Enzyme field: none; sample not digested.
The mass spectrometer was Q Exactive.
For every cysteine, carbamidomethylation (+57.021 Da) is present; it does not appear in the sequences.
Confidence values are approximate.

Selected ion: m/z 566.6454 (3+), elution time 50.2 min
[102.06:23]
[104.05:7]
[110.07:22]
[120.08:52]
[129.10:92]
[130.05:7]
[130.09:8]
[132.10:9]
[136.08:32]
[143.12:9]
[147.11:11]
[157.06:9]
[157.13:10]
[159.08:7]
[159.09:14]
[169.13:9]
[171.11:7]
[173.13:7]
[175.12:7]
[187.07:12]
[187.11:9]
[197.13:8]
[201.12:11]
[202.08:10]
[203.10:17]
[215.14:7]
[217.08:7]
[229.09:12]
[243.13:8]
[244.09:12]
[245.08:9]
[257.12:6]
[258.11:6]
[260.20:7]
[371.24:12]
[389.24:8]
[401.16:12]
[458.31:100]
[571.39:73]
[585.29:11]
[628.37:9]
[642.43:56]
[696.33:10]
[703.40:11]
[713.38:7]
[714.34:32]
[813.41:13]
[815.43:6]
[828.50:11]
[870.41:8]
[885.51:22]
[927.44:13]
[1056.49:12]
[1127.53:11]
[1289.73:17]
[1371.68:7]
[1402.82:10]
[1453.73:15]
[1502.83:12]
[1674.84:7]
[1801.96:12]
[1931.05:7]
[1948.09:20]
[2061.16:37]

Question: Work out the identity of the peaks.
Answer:
102.06 E immonium
132.10 y1
244.09 internal GGE
258.11 internal GEA
401.16 internal DEVG
458.31 y4
571.39 y5
585.29 b6
642.43 y6
696.33 b7-H2O
714.34 b7
813.41 b8
828.50 y8
885.51 y9
927.44 b10
1056.49 b11
1127.53 b12
1453.73 b15

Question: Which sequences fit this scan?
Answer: GKVNADEVGGEALGRLL - very high, 98%

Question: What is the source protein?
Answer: Beta-globin (Hbb-bs, A8DUK4), residues 17 to 33.

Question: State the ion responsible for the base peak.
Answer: The ion at m/z 458.31 is y4, corresponding to the last 4 residues (GRLL), charge 1+.

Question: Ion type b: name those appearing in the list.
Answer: b6, b7, b8, b10, b11, b12 and b15.

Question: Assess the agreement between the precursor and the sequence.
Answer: That is an error of +2.1 ppm, since the calculated m/z is 566.6442.